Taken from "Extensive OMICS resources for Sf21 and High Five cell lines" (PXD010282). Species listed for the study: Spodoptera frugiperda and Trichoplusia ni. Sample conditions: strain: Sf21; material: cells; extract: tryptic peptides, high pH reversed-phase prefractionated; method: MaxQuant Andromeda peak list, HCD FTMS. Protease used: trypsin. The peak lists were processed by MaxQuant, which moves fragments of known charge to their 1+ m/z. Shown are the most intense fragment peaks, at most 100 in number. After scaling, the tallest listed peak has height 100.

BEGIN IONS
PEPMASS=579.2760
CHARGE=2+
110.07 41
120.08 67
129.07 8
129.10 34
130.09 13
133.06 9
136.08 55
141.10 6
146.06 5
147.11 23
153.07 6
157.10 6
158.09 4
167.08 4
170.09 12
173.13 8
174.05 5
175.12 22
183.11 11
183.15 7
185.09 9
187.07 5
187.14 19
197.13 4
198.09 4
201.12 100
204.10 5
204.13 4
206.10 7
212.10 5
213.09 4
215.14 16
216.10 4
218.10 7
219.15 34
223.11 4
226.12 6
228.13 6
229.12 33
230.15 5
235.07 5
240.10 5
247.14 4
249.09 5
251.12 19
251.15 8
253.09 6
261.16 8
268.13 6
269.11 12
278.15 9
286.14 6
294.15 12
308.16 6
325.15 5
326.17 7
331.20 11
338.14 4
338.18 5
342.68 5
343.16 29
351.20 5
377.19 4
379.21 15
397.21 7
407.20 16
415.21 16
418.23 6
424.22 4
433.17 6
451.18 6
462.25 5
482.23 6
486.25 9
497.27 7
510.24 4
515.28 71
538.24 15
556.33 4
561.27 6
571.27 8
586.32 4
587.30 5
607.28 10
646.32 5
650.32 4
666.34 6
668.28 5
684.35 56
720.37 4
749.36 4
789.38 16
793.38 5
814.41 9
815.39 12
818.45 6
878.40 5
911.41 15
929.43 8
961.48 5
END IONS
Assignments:
147.11 y1 +K
278.15 y2 +M
415.21 y3 +H
486.25 y4 +A
587.30 y5 +T
684.35 y6 +P
342.68 y6²⁺
815.39 y7 +M
929.43 y8 +N
229.12 b2 +DL
343.16 b3 +N
129.10 y1-H2O
130.09 y1-NH3
666.34 y6-H2O
325.15 b3-H2O
201.12 a2
407.20 int PTAH
538.24 int PTAHM
110.07 imm(H)
Peptide matches:
  DLNMPTAHMK: 99%
Theoretical neutral mass: 1156.5369 Da
Matched intensity: 36%
Bond coverage: 8 of 9
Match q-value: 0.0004